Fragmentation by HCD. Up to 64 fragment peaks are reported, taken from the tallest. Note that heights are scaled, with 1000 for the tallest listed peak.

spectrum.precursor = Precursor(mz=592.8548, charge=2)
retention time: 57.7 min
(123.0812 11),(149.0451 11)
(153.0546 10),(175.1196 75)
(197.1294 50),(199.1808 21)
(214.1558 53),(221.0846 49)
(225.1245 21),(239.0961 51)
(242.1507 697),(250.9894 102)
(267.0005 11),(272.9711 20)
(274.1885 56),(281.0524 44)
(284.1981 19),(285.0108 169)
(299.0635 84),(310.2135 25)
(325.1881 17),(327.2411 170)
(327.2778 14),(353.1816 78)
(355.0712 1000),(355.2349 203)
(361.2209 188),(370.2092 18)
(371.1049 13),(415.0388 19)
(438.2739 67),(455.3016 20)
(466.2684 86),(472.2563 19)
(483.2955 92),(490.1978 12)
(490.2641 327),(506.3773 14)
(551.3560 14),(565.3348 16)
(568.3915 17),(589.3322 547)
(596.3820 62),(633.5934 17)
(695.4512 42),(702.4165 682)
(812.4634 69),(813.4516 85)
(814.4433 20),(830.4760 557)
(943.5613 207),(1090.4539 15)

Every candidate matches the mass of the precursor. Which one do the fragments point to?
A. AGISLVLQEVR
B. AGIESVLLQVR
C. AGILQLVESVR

Answer: C (AGILQLVESVR).

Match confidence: high
What each peak is:
mz,ion
175.1196,y1
214.1558,a3
242.1507,b3
274.1885,y2
284.1981,int. GIL
327.2411,a4
355.2349,b4
361.2209,y3
455.3016,a5
466.2684,b5-NH3
472.2563,y4-H2O
483.2955,b5
490.2641,y4
589.3322,y5
596.3820,b6
695.4512,b7
702.4165,y6
812.4634,y7-H2O
813.4516,y7-NH3
830.4760,y7
943.5613,y8